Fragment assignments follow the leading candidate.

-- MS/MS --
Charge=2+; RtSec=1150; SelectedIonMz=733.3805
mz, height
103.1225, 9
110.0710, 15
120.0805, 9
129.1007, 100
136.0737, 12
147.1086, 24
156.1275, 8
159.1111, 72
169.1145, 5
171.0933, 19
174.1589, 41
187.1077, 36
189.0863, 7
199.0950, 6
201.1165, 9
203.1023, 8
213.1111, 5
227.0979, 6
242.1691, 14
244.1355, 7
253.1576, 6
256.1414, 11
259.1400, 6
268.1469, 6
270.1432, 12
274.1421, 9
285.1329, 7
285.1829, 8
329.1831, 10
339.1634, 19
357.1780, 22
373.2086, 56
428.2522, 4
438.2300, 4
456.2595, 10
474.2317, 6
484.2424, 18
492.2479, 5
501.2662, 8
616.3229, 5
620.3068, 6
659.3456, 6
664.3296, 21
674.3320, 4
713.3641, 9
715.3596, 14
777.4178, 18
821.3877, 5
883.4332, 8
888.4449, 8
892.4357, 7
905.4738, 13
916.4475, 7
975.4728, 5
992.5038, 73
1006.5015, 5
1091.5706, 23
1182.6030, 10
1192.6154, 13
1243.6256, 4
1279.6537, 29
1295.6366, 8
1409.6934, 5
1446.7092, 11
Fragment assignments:
y3+: 373.21
y4+: 501.27
y5+: 664.33
y6+: 777.42
y7+: 905.47
y8+: 992.50
y9+: 1091.57
y10+: 1192.62
y11+: 1279.65
b2+: 187.11
b3+: 274.14
y1-H2O+: 129.10
y4-NH3+: 484.24
y7-NH3+: 888.44
y8-NH3+: 975.47
b4-H2O+: 357.18
a2+: 159.11
ST internal: 189.09
SQL internal: 329.18
VSQL internal: 428.25
SQLY internal: 492.25
Y immonium: 136.07
Ranking:
1. SVSTVSQLYQPEK (0.99)
Precursor error: +0.3 ppm
Explained intensity: 59%
Backbone bonds with an ion: 9 of 12
Neutral mass: 1464.746 Da
Stretches of unproven order: S1-V2, P11-K13

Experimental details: Digested with trypsin.